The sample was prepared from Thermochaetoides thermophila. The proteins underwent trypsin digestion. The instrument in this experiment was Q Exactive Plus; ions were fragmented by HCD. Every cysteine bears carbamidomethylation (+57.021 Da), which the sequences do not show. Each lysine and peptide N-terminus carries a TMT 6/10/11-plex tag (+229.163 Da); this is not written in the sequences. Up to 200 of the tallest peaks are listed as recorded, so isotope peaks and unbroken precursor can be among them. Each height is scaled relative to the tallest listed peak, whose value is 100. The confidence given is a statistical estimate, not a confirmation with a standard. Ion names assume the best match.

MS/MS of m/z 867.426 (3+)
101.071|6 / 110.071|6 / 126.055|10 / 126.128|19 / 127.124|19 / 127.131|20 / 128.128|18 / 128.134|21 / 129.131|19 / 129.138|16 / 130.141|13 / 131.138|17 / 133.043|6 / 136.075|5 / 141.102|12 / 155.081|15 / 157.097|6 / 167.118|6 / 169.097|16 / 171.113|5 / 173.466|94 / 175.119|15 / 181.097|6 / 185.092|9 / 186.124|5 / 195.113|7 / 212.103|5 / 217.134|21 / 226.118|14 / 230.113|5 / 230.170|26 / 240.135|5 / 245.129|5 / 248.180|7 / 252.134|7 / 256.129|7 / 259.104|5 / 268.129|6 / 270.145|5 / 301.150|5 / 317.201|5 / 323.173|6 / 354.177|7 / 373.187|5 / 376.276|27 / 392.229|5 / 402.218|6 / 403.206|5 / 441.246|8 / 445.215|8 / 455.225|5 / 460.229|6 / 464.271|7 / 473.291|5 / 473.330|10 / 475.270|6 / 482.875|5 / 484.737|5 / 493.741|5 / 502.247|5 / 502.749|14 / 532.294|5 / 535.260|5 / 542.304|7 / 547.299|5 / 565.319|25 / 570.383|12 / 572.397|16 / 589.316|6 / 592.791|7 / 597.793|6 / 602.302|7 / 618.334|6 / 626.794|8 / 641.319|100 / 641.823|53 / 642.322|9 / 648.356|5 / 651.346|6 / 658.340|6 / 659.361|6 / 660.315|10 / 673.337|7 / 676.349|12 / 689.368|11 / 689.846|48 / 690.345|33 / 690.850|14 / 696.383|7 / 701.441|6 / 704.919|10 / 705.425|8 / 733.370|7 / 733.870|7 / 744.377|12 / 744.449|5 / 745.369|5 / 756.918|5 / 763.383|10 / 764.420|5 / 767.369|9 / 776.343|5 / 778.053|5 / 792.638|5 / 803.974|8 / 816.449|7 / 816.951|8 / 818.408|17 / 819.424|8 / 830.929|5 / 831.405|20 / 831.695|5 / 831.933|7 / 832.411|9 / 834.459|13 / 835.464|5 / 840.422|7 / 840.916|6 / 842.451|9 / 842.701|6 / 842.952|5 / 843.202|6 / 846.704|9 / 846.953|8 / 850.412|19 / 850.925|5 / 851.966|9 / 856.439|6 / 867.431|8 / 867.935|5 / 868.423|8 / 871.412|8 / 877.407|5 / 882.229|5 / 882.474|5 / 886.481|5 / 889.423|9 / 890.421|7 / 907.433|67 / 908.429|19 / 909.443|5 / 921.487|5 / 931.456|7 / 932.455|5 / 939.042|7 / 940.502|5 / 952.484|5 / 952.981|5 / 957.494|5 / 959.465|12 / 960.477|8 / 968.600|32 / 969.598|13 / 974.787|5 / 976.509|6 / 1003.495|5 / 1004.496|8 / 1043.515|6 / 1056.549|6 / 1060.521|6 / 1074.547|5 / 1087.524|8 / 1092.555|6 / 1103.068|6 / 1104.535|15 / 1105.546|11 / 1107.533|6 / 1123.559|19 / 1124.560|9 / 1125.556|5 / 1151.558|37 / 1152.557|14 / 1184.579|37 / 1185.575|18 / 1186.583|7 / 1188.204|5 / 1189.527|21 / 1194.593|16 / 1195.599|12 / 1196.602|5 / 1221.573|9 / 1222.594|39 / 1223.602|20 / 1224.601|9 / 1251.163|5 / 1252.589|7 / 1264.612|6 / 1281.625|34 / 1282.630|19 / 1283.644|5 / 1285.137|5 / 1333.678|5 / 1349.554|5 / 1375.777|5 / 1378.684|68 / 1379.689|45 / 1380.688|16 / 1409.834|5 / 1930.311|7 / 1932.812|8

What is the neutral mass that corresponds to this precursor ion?
Multiplying (m/z − 1.00728) by 3 gives a neutral mass of 2599.256 Da.

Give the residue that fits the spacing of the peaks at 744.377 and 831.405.
The gap amounts to 87.028; the matching residue is serine (S) at residue mass 87.032.

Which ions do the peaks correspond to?
175.119 y1, 403.206 y4, 460.229 y5, 602.302 y7, 673.337 y8, 744.377 y9, 831.405 y10, 959.465 y11, 1087.524 y12, 1184.579 y13, 592.791 y13(2+), 1281.625 y14, 641.319 y14(2+), 1378.684 y15, 689.846 y15(2+), 317.201 b1, 475.270 b3, 532.294 b4, 589.316 b5, 676.349 b6, 763.383 b7, 850.412 b8, 907.433 b9, 1004.496 b10, 1151.558 b11, 1222.594 b12, 535.260 y12-H2O(2+), 1264.612 y14-NH3, 658.340 b6-H2O, 745.369 b7-H2O, 889.423 b9-H2O, 648.356 a6, 1123.559 a11, 1194.593 a12, 867.431 p(3+), 141.102 internal-AP-CO, 155.081 internal-GP, 167.118 internal-PP-CO, 169.097 internal-AP, 195.113 internal-PP, 212.103 internal-SAA-H2O, 217.134 internal-PF-CO, 226.118 internal-PQ, 230.113 internal-SAA, 245.129 internal-PF, 301.150 internal-SAAA, 323.173 internal-PPQ, 354.177 internal-PQQ, 373.187 internal-GPFA, 101.071 immonium Q, 230.170 cleaved tag, 126.128 reporter ion, 127.124 reporter ion, 127.131 reporter ion, 128.128 reporter ion, 128.134 reporter ion, 129.131 reporter ion, 129.138 reporter ion, 130.141 reporter ion, 131.138 reporter ion, 641.823 y14(2+)+i, 642.322 y14(2+)+2i, 690.345 y15(2+)+i, 690.850 y15(2+)+2i, 832.411 y10+i, 890.421 b9-H2O+i, 908.429 b9+i, 960.477 y11+i, 1124.560 a11+i, 1125.556 a11+2i, 1152.557 b11+i, 1185.575 y13+i, 1186.583 y13+2i, 1195.599 a12+i, 1196.602 a12+2i, 1223.602 b12+i, 1224.601 b12+2i, 1282.630 y14+i, 1283.644 y14+2i, 1379.689 y15+i, 1380.688 y15+2i

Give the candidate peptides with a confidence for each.
SGTGGSSSGPFAPPPQQSAAAAGGGNR (confidence 99%)

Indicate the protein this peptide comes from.
Mso1 N-terminal domain-containing protein (CTHT_0061660, G0SFD5, Chaetomium thermophilum), residues 176 to 202.

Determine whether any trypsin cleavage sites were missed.
Missed sites: 0.

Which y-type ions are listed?
y1, y4, y5, y7, y8, y9, y10, y11, y12, y13, y14 and y15.

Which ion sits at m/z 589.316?
The peak at m/z 589.316 is b5: the first 5 residues (SGTGG), charge 1+.